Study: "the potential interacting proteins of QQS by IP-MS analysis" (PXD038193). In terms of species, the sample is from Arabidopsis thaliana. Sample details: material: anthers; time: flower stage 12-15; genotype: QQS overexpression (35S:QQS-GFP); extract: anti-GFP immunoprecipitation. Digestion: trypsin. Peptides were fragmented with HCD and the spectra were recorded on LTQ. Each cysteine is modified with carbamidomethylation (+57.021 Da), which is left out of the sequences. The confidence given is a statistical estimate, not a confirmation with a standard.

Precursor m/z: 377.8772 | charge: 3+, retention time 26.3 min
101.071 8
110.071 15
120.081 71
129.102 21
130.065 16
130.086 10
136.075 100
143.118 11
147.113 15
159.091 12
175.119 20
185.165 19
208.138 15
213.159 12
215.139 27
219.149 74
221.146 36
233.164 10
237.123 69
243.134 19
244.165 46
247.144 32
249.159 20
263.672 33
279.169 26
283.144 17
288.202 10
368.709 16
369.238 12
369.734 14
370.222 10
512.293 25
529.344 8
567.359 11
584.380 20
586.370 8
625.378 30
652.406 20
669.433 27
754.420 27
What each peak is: Imm-Y at 136.075, a2 at 237.123, y5 at 625.378, y6 at 754.420, y4 at 512.293, y1 at 175.119, y6-H2O++ at 368.709, Imm-H at 110.071, y2 at 288.202
Leading candidate: TYIEISHLR
Match confidence: secure, 98%
Molecular formula: C51H82N14O15
Calculated mass: 1130.6084 Da
Error: +1.2 ppm
Bond coverage: 5 of 8
Neutral mass: 1130.610 Da
Residues the ladder does not order: T1-I3, S6-H7